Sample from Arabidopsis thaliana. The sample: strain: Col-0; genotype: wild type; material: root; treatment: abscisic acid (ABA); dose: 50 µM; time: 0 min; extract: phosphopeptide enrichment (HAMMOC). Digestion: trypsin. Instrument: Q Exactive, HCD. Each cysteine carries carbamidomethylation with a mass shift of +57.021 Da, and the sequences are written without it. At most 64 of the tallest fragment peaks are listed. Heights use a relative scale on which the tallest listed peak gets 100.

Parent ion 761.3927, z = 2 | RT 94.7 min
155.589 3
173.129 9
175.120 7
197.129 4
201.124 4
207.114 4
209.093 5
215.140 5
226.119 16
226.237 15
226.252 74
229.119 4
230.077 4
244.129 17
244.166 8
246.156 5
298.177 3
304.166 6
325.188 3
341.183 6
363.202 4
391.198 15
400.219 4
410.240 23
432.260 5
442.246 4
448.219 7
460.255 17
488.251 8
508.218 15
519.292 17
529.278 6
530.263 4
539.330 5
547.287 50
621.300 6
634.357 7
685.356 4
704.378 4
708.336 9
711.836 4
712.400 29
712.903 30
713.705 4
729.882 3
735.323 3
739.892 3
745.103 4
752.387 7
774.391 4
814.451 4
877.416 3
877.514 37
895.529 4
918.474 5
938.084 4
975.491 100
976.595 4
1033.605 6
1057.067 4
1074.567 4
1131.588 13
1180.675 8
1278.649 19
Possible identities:
#1 DKFGVPAVSLPS[Phospho]PK 99%
Calculated mass: 1520.7640 Da
Precursor mass error: +4.5 ppm
Matched intensity: 69%
Fragment annotation: 173.129 is internal SL-CO | 197.129 is internal VP | 201.124 is internal SL | 226.119 is b2-H2O | 244.129 is b2 | 244.166 is y2 | 298.177 is internal SLP | 304.166 is internal FGV | 325.188 is internal GVPA | 363.202 is a3 | 391.198 is b3 | 410.240 is y4-H3PO4 | 432.260 is internal KFGV | 448.219 is b4 | 488.251 is y9(2+) | 508.218 is y4 | 519.292 is a5 | 529.278 is b5-H2O | 530.263 is b5-NH3 | 547.287 is b5 | 621.300 is y5 | 708.336 is y6 | 712.400 is parent-H3PO4(2+) | 712.903 is parent-H3PO4(2+) isotope | 752.387 is parent-H2O(2+) | 814.451 is b8 | 877.514 is y9-H3PO4 | 975.491 is y9 | 976.595 is y10-H3PO4 | 1033.605 is y11-H3PO4 | 1074.567 is y10 | 1131.588 is y11 | 1180.675 is y12-H3PO4 | 1278.649 is y12